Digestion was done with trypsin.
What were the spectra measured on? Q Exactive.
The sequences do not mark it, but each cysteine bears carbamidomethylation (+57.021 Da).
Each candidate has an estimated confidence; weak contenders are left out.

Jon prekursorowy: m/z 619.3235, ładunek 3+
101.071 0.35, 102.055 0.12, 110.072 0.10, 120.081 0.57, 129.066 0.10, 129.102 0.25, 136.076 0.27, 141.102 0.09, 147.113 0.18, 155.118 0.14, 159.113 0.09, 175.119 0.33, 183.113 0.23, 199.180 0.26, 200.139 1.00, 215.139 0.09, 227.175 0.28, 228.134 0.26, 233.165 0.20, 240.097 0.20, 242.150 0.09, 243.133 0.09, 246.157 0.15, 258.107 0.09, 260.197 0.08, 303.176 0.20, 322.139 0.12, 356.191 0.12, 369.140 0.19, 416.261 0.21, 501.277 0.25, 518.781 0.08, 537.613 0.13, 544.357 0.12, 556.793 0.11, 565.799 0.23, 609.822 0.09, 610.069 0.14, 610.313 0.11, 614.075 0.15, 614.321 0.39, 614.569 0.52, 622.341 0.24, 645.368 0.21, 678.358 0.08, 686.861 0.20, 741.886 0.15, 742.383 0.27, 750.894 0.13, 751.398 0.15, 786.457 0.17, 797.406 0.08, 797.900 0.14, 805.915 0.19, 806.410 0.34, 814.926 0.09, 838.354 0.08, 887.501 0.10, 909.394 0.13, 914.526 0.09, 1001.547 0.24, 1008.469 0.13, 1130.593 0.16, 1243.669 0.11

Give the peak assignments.
175.119  y1
303.176  y2
416.261  y3
544.357  y4
786.457  y6
1001.547  y8
501.277  y8++
1130.593  y9
565.799  y9++
1243.669  y10
622.341  y10++
686.861  y11++
750.894  y12++
814.926  y13++
228.134  b2
356.191  b3
556.793  y9-H2O++
741.886  y12-H2O++
742.383  y12-NH3++
805.915  y13-H2O++
806.410  y13-NH3++
200.139  a2
215.139  int EL-CO
240.097  int QE-H2O
242.150  int LQ
243.133  int EL
258.107  int QE
101.071  Imm-Q
102.055  Imm-E
751.398  y12++ iso1

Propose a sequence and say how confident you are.
NLQQELESQNQKLQR
Conf.: confident, 99%
Next best: none close

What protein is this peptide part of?
Kinesin-like protein KIF23 (Kif23, E9Q5G3), residues 589 to 603.

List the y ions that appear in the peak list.
y1, y2, y3, y4, y6, y8, y9, y10, y11, y12 and y13.

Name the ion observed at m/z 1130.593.
The ion y9 accounts for m/z 1130.593: the last 9 residues (ESQNQKLQR), charge 1+.

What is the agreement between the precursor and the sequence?
The expected m/z is 619.3255, making the error -3.3 ppm.